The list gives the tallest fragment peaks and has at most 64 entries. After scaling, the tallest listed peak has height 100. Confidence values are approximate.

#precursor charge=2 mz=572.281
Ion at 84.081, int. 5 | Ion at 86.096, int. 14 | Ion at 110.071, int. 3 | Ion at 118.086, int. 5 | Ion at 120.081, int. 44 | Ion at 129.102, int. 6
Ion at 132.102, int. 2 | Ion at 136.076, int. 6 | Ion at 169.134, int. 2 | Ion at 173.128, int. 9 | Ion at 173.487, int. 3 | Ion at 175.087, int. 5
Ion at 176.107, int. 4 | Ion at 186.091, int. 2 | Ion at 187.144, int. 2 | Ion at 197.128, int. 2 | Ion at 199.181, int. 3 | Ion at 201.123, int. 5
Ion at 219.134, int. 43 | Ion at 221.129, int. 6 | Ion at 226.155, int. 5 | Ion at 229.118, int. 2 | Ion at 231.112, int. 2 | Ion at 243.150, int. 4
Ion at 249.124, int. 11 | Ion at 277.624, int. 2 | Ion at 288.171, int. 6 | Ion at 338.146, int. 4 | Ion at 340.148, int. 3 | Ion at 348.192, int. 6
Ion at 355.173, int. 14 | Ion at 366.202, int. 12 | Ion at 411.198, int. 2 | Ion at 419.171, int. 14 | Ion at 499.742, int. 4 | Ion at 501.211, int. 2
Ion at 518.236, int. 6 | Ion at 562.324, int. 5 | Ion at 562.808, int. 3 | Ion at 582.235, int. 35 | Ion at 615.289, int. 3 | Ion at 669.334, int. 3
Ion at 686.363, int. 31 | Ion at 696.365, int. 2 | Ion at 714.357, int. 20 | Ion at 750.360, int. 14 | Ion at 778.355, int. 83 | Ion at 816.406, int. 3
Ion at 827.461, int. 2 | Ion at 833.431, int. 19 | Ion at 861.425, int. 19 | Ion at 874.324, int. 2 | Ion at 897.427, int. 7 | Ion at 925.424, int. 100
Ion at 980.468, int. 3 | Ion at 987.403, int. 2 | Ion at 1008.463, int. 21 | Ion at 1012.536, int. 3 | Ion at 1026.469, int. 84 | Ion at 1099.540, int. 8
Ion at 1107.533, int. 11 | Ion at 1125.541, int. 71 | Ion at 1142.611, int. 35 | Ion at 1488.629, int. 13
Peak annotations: 118.086 -> y1; 219.134 -> y2; 366.202 -> y3; 562.324 -> y5; 419.171 -> b3; 582.235 -> b4; 340.148 -> b5²⁺; 778.355 -> b6; 925.424 -> b7; 1026.469 -> b8; 201.123 -> y2-H2O; 348.192 -> y3-H2O; 355.173 -> b3-CH4SO; 518.236 -> b4-CH4SO; 615.289 -> b5-CH4SO; 714.357 -> b6-CH4SO; 861.425 -> b7-CH4SO; 1008.463 -> b8-H2O; 750.360 -> a6; 897.427 -> a7; 169.134 -> PV-CO internal; 197.128 -> PV internal; 221.129 -> FT-CO internal; 231.112 -> FT-H2O internal; 249.124 -> FT internal; 120.081 -> Imm-F; 136.076 -> Imm-Y
Assignment: RM(ox)DYPVFTV
Certainty: 0.99
Runners-up: none found
Modifications: oxidation on M2
Calculated mass: 1142.5430 Da
Matched intensity: 66%
Protein match: Protein sel-1 homolog 3 (SEL1L3, Q68CR1)
Residues: 282-290
Observed mass: 1142.547 Da
Order not fixed by the main ion series: R1-D3

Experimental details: The origin of the sample is Homo sapiens. Sample details: run type: fraction series; strain: SK-N-MC expressing HLA-A*02:01; material: cells; health: Ewing sarcoma; treatment: untreated; extract: HLA class I peptides (bb7.2 immunoprecipitation); fraction: 7. Sample preparation did not include digestion with a protease. Acquired on Orbitrap Fusion.